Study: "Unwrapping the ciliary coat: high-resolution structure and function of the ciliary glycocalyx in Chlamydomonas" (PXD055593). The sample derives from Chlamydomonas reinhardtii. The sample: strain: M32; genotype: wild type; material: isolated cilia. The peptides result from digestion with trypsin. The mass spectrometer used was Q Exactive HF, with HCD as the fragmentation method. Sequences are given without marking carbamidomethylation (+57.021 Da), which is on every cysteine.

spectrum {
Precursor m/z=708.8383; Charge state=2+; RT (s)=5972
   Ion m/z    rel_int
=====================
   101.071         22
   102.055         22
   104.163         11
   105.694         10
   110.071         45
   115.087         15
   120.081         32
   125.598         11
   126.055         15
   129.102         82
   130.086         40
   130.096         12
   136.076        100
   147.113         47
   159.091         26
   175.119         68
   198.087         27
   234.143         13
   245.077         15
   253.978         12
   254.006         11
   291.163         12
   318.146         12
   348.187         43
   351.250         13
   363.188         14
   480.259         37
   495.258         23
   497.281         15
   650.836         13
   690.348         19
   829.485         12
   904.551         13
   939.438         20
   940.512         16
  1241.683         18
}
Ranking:
  QSYVDESLFGGSK, 0.99
Chemical formula: C62H93N15O23
Monoisotopic mass: 1415.6569 Da
Precursor mass error: +3.6 ppm
Matched intensity: 54%
Source protein: Cilia- and flagella-associated protein 45 (CFAP45, A8I9E8)
Residues: 16-28
Species: Chlamydomonas reinhardtii
Precursor neutral mass: 1415.662 Da
Stretches of unproven order: Q1-V4, D5-L8
Fragment assignments:
a_1 101.07
imm. E 102.06
imm. F 120.08
y_1-H2O 129.10
y_1-NH3 130.09
imm. Y 136.08
y_1 147.11
b_2-H2O 198.09
y_2 234.14
DE internal 245.08
y_3 291.16
y_4 348.19
y_5 495.26
y_9 939.44